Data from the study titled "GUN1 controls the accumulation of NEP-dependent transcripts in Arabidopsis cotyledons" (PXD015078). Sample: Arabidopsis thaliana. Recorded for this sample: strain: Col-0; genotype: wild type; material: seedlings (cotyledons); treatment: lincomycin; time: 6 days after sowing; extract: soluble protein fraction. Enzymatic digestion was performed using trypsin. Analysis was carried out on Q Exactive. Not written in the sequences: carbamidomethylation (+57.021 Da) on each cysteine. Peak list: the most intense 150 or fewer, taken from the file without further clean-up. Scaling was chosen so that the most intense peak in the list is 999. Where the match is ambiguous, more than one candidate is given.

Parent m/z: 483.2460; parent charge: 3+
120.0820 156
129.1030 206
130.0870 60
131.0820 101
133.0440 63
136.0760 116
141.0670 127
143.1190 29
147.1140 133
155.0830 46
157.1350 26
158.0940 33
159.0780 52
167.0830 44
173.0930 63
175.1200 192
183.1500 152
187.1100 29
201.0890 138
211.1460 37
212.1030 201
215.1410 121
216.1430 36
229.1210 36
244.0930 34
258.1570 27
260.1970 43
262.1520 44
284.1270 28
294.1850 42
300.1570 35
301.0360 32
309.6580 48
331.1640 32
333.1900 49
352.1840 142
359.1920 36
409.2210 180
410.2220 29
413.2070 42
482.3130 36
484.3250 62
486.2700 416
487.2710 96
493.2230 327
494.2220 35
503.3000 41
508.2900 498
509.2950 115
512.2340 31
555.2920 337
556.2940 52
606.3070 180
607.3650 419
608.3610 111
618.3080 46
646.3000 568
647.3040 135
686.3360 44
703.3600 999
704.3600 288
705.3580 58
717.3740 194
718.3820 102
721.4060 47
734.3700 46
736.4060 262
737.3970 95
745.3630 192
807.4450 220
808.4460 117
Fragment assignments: {"175.1200": "y1 +R", "333.1900": "y3 +GT", "493.2230": "y4 +C", "606.3070": "y5 +L", "703.3600": "y6 +P", "352.1840": "y6++", "258.1570": "b2 +TR", "486.2700": "b4 +ID", "646.3000": "b5 +C", "158.0940": "y1-NH3", "686.3360": "y6-NH3", "413.2070": "b7-NH3++", "618.3080": "a5", "133.0440": "imm(C(cam))", "487.2710": "b4 M+1", "494.2220": "y4 M+1", "647.3040": "b5 M+1", "704.3600": "y6 M+1", "705.3580": "y6 M+2"}
Putative peptide: TRIDCVPLCGTR, confident, 99%
Modified residues: only the fixed ones; Formula: C58H102N20O19S2; Mass error: +6.2 ppm; Intensity explained: 41%; Bonds covered: 8 of 11; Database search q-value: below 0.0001; Observed mass: 1446.716 Da; Order taken from the database: T1-R2, I3-D4, G10-T11